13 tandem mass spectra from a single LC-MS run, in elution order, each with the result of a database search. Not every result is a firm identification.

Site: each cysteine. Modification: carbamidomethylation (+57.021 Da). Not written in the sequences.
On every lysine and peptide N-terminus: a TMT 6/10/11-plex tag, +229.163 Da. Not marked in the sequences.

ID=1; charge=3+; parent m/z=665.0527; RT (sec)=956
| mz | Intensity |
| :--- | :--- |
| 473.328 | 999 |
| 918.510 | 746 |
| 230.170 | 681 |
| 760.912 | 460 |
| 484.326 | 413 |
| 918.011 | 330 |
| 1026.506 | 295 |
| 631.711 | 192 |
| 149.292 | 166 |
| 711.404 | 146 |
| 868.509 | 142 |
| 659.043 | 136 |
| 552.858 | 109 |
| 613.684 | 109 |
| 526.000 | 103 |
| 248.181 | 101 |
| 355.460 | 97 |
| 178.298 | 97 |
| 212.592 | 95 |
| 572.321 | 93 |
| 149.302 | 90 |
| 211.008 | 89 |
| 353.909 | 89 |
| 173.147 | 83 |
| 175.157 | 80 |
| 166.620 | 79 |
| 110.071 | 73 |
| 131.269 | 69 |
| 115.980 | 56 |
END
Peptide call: none found

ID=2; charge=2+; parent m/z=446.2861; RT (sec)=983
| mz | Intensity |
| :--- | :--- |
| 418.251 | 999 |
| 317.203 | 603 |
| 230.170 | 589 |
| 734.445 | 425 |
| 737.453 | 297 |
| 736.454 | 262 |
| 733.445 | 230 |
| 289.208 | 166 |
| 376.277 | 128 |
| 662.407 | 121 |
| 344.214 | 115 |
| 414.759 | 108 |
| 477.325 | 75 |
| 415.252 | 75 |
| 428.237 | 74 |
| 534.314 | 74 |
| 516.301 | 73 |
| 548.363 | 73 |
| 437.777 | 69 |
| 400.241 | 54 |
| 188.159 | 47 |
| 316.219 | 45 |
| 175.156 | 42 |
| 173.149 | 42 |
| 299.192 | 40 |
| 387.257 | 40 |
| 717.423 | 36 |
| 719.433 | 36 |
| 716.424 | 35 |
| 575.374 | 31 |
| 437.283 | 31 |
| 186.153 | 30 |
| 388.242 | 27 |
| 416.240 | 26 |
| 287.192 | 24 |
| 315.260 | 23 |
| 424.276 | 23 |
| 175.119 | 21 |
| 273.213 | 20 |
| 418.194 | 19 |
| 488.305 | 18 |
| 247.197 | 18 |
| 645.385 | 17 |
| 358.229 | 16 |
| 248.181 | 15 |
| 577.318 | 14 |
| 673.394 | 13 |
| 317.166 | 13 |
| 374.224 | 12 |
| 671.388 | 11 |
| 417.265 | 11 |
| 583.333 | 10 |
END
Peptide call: unidentified

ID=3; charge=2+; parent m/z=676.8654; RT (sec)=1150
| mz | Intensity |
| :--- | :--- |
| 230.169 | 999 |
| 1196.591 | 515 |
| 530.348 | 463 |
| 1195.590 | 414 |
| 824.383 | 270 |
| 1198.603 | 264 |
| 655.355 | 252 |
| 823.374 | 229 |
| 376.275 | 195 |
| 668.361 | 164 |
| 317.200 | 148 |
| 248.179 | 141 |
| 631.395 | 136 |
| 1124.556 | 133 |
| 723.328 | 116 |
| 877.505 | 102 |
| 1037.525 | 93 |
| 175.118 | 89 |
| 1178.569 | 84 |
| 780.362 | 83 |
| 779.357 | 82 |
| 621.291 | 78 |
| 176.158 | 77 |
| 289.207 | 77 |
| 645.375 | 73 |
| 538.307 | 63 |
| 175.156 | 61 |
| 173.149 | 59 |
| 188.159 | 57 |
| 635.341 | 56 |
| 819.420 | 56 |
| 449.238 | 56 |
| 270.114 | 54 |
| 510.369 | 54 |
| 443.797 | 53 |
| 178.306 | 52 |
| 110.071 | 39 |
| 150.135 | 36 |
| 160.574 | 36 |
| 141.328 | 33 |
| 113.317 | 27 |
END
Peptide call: SCGSTTPGK
Confidence in the match: 75%
Close rivals: another sequence or form 25%
Annotated peaks: 376.275 y1+ | 530.348 y3+ | 631.395 y4+ | 317.200 b1+ | 621.291 b4+ | 823.374 b6+ | 289.207 a1+ | 449.238 a2+ | 230.169 cleaved tag

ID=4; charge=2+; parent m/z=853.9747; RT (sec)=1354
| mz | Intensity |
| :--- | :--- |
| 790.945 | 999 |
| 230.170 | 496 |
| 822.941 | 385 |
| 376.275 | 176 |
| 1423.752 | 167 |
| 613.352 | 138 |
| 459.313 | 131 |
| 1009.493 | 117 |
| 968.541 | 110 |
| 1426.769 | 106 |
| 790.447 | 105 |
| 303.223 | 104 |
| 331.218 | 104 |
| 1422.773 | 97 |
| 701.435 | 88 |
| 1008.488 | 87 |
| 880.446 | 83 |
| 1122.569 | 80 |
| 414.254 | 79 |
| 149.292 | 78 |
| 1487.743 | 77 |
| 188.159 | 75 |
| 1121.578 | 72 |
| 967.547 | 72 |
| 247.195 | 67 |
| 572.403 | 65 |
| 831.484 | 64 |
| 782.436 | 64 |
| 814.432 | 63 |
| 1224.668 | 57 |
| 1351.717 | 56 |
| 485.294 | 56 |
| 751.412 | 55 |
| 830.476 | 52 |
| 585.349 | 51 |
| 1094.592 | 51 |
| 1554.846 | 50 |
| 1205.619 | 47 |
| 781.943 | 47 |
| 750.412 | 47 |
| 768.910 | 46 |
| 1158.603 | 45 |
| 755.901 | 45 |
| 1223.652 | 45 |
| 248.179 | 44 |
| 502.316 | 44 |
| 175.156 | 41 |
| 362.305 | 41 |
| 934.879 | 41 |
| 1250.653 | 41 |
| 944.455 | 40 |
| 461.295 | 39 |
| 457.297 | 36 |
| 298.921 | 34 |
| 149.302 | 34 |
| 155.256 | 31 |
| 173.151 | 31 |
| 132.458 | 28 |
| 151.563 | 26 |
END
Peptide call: not identified

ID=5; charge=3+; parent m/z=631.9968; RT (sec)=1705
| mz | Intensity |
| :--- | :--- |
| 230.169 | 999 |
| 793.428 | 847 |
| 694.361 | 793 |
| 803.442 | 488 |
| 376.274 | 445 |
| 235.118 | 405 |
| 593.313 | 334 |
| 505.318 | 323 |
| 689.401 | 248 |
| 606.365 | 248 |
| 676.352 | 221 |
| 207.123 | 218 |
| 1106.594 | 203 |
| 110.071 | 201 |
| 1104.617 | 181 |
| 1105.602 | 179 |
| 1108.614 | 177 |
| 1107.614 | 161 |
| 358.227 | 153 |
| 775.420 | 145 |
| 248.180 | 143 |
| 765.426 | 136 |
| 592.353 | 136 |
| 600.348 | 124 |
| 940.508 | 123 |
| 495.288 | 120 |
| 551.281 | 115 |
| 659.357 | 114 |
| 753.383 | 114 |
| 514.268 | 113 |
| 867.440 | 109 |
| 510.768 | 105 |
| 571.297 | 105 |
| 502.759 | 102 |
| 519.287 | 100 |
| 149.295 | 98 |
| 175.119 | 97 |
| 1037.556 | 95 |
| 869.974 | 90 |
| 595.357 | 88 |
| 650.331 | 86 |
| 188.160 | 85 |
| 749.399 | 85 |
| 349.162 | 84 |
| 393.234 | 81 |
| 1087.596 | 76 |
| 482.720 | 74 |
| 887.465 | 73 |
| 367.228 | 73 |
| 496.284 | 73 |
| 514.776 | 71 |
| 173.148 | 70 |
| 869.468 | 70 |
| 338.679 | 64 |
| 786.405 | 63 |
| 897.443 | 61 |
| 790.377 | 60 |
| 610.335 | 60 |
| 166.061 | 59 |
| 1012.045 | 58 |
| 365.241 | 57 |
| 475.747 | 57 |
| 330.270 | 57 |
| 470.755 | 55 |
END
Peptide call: YAETVPHNM(+15.99)TEK
Confidence in the match: 99%
Close rivals: none found
Source protein: General transcription factor IIH subunit 1 (Gtf2h1, Q9DBA9)
Annotated peaks: 376.274 y1+ | 505.318 y2+ | 606.365 y3+ | 867.440 y5+ | 502.759 y6++ | 551.281 y7++ | 393.234 b1+ | 593.313 b3+ | 694.361 b4+ | 793.428 b5+ | 514.268 b7++ | 571.297 b8++ | 689.401 y4-CH4SO+ | 803.442 y5-CH4SO+ | 940.508 y6-CH4SO+ | 470.755 y6-CH4SO++ | 1037.556 y7-CH4SO+ | 676.352 b4-H2O+ | 775.420 b5-H2O+ | 365.241 a1+ | 349.162 internal-PHN | 110.071 imm H | 230.169 cleaved tag

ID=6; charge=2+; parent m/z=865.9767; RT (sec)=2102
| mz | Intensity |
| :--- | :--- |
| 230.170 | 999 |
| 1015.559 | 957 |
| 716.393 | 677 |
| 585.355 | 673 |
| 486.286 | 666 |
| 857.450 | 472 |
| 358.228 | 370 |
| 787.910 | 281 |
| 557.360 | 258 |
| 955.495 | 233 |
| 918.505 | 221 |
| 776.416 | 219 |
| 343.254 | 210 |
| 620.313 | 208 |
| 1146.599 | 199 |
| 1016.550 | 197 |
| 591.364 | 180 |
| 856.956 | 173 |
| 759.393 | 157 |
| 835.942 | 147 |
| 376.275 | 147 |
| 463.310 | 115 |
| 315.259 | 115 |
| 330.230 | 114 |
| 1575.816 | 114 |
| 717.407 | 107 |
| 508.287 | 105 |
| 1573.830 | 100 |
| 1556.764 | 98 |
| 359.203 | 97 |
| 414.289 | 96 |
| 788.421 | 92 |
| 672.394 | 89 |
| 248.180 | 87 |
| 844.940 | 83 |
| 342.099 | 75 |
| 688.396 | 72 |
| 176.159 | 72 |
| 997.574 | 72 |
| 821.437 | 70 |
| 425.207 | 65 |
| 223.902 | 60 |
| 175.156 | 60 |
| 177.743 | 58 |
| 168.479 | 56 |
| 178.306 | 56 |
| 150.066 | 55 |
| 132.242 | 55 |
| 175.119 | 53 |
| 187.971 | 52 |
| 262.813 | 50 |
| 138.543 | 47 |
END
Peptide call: QQVMPPTEQSK
Confidence in the match: 99%
Close rivals: none found
Source protein: E1A-binding protein p400 (Ep400, Q8CHI8)
Annotated peaks: 376.275 y1+ | 463.310 y2+ | 591.364 y3+ | 918.505 y6+ | 1015.559 y7+ | 508.287 y7++ | 1146.599 y8+ | 358.228 b1+ | 486.286 b2+ | 585.355 b3+ | 716.393 b4+ | 330.230 a1+ | 557.360 a3+ | 688.396 a4+ | 230.170 cleaved tag

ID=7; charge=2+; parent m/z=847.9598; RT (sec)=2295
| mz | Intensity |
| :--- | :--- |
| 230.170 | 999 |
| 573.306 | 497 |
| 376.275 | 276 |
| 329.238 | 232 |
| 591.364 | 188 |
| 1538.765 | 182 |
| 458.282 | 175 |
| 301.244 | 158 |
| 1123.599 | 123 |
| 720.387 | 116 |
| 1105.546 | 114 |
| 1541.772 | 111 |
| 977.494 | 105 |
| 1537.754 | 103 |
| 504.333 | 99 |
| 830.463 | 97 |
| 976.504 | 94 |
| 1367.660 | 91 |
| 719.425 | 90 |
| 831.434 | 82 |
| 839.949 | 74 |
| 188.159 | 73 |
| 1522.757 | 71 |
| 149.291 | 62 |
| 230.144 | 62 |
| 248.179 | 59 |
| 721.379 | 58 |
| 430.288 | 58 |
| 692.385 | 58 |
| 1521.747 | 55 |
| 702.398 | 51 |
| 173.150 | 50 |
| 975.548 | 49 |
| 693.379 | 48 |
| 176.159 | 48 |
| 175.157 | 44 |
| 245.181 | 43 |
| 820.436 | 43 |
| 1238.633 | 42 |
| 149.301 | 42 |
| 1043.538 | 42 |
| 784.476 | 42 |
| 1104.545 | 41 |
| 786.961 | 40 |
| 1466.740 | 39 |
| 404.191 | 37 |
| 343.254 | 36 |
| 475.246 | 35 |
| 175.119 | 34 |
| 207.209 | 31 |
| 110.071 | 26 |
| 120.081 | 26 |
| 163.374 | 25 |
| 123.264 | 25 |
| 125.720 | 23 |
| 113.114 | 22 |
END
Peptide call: VEDFQQQSQK
Confidence in the match: 98%
Close rivals: none found
Source protein: Lysine-specific demethylase 5B (Kdm5b, Q80Y84)
Annotated peaks: 376.275 y1+ | 504.333 y2+ | 591.364 y3+ | 719.425 y4+ | 975.548 y6+ | 329.238 b1+ | 458.282 b2+ | 573.306 b3+ | 720.387 b4+ | 976.504 b6+ | 1104.545 b7+ | 702.398 y4-NH3+ | 830.463 y5-NH3+ | 301.244 a1+ | 430.288 a2+ | 692.385 a4+ | 404.191 internal-FQQ | 120.081 imm F | 230.170 cleaved tag

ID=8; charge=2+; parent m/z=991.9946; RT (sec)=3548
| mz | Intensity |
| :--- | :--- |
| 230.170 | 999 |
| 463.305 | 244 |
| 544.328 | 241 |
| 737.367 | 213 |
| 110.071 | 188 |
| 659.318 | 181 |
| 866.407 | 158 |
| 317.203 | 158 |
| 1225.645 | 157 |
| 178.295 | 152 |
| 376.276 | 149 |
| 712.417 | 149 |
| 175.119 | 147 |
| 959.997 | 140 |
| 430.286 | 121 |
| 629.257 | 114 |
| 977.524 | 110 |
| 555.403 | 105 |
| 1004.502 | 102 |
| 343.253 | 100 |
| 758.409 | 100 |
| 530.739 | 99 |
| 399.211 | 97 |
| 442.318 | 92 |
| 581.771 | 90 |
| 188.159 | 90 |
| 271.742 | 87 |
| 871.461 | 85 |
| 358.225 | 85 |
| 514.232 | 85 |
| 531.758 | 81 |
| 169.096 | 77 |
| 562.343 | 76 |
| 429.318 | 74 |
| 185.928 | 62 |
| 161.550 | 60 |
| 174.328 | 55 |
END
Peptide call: not identified

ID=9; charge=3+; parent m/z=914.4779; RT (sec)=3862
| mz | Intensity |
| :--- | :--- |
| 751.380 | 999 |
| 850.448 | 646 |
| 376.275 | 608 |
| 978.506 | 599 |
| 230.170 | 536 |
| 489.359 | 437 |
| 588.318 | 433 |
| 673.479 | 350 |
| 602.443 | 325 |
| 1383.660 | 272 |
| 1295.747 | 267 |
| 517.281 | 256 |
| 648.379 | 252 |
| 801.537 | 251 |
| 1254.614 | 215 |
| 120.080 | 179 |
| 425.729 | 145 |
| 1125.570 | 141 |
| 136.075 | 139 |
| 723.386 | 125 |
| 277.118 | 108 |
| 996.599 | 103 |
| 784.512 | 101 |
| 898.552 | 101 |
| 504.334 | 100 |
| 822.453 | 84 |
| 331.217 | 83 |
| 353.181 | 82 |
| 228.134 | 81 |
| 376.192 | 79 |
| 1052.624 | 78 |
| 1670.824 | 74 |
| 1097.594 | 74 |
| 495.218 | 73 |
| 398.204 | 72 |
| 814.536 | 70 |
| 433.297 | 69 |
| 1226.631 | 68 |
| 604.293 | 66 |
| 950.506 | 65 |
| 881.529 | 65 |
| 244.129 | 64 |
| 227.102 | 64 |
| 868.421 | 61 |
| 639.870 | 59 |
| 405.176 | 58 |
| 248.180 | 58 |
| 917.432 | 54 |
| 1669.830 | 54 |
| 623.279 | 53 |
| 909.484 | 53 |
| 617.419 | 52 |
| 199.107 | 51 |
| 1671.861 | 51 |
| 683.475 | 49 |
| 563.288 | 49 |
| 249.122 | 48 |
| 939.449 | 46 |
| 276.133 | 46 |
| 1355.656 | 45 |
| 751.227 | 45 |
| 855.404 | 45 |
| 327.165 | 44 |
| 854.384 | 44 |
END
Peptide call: unidentified

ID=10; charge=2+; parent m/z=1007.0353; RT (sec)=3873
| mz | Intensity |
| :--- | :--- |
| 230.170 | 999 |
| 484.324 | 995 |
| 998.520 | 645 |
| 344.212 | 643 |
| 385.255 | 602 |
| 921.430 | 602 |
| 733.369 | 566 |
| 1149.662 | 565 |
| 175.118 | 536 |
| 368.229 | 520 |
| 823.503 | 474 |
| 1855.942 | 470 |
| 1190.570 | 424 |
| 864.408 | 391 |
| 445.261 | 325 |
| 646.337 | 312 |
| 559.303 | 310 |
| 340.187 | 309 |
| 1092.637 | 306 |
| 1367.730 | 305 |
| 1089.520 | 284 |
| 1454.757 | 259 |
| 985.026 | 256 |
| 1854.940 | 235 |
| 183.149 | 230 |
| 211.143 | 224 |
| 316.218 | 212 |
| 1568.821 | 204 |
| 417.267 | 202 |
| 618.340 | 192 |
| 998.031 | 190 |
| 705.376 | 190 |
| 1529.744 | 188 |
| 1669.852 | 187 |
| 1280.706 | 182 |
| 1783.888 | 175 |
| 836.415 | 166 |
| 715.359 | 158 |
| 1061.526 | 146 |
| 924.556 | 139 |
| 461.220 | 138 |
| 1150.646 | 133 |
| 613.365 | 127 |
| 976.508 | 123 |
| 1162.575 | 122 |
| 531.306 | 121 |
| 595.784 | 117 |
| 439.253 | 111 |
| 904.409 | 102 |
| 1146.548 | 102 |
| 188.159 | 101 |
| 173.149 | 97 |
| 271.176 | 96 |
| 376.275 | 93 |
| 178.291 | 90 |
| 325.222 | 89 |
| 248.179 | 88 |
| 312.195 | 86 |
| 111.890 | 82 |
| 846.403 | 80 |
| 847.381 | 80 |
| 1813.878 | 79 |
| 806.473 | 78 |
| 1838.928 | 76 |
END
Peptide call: NTNSSMGPATPLEVPLR
Confidence in the match: 99%
Close rivals: none found
Source protein: Tudor and KH domain-containing protein (Tdrkh, Q80VL1)
Annotated peaks: 175.118 y1+ | 385.255 y3+ | 484.324 y4+ | 613.365 y5+ | 823.503 y7+ | 924.556 y8+ | 1092.637 y10+ | 1149.662 y11+ | 1280.706 y12+ | 1367.730 y13+ | 1454.757 y14+ | 1568.821 y15+ | 1669.852 y16+ | 344.212 b1+ | 445.261 b2+ | 559.303 b3+ | 646.337 b4+ | 733.369 b5+ | 864.408 b6+ | 921.430 b7+ | 1089.520 b9+ | 1190.570 b10+ | 1529.744 b13+ | 1838.928 b16+ | 271.176 y2-NH3+ | 368.229 y3-NH3+ | 806.473 y7-NH3+ | 715.359 b5-H2O+ | 846.403 b6-H2O+ | 847.381 b6-NH3+ | 904.409 b7-NH3+ | 316.218 a1+ | 417.267 a2+ | 531.306 a3+ | 618.340 a4+ | 705.376 a5+ | 836.415 a6+ | 1061.526 a9+ | 1162.575 a10+ | 998.031 precursor-H2O++ | 998.520 precursor-NH3++ | 183.149 internal-PL-CO | 211.143 internal-PL | 340.187 internal-PLE | 439.253 internal-PLEV | 230.170 cleaved tag

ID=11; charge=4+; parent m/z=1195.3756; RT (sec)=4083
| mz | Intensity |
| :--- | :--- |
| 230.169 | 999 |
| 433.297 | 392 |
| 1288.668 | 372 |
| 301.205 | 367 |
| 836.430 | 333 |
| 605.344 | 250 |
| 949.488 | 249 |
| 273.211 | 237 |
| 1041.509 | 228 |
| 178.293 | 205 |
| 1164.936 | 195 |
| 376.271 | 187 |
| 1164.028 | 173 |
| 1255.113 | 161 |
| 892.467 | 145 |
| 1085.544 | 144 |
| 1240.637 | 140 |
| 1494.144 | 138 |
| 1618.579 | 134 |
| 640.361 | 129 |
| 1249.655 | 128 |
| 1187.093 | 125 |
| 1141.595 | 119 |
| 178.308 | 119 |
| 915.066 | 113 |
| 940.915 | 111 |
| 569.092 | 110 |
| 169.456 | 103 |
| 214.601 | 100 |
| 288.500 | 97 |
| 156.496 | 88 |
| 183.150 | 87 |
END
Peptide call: APQNASQDSEGKPAAEELPEKPLAESQPELGTWGDGK
Confidence in the match: 90%
Close rivals: none found
Source protein: Syntaxin-18 (Stx18, Q8VDS8)
Annotated peaks: 376.271 y1+ | 433.297 y2+ | 605.344 y4+ | 892.467 y6+ | 949.488 y7+ | 1288.668 y10+ | 301.205 b1+ | 640.361 b4+ | 1041.509 b8+ | 836.430 b12++ | 1141.595 b18++ | 1240.637 y19-NH3++ | 273.211 a1+ | 230.169 cleaved tag

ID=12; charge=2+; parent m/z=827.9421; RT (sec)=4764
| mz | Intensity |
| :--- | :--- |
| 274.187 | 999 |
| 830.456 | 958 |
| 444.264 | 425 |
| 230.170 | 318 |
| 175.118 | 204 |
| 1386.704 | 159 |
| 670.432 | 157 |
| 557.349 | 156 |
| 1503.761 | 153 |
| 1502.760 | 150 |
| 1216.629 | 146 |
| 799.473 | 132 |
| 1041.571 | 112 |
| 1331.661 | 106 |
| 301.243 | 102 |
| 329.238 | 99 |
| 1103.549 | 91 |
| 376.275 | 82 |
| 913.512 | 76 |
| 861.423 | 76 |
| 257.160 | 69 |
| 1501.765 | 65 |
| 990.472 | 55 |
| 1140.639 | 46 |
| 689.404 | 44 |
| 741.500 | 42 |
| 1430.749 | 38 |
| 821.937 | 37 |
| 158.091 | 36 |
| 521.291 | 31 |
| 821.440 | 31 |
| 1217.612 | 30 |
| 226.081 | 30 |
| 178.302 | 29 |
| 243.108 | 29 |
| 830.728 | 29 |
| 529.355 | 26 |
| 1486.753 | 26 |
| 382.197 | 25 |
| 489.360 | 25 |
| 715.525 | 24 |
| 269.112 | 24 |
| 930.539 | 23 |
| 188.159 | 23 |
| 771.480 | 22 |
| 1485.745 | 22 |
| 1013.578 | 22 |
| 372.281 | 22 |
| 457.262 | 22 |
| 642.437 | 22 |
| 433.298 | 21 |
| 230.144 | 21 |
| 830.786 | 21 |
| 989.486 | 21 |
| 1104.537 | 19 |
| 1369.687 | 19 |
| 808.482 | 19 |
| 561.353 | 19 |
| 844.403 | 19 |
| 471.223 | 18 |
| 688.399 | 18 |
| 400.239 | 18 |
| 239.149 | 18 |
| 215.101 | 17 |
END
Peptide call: none found

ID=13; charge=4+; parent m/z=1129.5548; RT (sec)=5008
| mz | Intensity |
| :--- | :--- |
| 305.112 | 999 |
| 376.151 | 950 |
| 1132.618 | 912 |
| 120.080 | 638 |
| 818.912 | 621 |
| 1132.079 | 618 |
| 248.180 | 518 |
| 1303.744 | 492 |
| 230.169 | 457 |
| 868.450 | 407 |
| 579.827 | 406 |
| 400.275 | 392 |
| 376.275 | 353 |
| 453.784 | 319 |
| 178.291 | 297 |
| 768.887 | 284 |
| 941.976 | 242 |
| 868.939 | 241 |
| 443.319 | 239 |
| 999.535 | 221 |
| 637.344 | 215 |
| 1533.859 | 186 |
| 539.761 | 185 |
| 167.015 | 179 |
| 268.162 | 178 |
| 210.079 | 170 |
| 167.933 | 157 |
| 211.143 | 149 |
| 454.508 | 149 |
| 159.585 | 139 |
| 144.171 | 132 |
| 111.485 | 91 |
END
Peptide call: unknown

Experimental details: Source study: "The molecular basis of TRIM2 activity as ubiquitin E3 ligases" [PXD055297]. Species in the dataset: Homo sapiens and Mus musculus. The sample: method: TMT isobaric labelling, high pH reversed-phase fractionation, nanoLC-MS/MS DDA; fraction: fraction 10. Digestion: trypsin. Spectra were acquired by HCD fragmentation.